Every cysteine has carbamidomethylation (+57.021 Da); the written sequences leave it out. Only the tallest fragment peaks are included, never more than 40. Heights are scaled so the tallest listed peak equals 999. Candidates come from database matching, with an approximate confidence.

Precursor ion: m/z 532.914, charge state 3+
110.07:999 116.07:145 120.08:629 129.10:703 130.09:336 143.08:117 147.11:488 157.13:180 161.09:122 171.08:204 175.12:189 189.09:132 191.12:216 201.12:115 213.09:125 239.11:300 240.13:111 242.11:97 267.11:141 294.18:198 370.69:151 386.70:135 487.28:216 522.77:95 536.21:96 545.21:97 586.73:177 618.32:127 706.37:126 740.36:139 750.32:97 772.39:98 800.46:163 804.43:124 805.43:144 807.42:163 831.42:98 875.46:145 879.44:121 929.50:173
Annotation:
* 110.07 = immonium H
* 120.08 = immonium F
* 129.10 = y1-H2O
* 130.09 = y1-NH3
* 147.11 = y1
* 239.11 = b2
* 267.11 = internal-HE
* 294.18 = y2
* 536.21 = b9-H2O²⁺
* 545.21 = b9²⁺
* 586.73 = b10-H2O²⁺
Candidate peptides:
1. HTPQHEDEDTIFK, 0.90
Formula: C69H101N19O25
Theoretical neutral mass: 1595.7216 Da
Explained intensity: 51%
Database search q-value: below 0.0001
Protein match: Interferon regulatory factor 6 (IRF6, A0A671TSN8)
Position in protein: 46-58
Measured neutral mass: 1595.720 Da

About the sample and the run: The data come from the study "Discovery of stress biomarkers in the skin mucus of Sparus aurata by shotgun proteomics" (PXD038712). The material is from Sparus aurata. Recorded for this sample: material: skin mucus; treatment: hypoxia. The sample was digested using trypsin. Instrument: Q Exactive.